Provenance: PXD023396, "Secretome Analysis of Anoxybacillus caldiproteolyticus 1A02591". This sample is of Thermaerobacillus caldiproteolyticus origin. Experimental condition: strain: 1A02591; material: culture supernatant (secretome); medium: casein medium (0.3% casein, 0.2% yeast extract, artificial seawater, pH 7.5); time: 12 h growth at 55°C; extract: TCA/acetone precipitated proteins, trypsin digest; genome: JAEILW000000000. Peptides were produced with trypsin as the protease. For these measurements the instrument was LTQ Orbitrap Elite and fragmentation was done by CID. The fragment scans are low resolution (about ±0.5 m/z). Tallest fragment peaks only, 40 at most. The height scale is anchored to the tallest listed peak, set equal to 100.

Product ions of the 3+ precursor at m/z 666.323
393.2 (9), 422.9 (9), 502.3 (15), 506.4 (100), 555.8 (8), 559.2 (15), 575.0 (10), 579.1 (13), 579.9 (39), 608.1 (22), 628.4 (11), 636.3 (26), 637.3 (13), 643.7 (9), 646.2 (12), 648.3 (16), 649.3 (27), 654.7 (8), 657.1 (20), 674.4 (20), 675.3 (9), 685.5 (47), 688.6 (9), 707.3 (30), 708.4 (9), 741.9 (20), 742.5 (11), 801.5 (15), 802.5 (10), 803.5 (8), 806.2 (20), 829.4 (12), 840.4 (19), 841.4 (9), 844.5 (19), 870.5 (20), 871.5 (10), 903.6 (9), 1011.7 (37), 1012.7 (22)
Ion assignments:
mz,ion
685.5,y12 2+
707.3,y6
636.3,y5
870.5,y15 2+
806.2,y14 2+
741.9,y13 2+
840.4,b7
844.5,y7
637.3,y5 isotope
646.2,b11 2+
628.4,b5
422.9,y7 2+
841.4,b7 isotope
Best candidate: WAEKLPDIAEHASNMER
Estimated confidence: 99%
Modifications: none; Chemical formula: C86H133N25O28S; Bonds covered: 8 of 16; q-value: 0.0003; Observed mass: 1995.947 Da; Order not shown by the fragments: W1-A2, P6-D7, I8-E10, S13-R17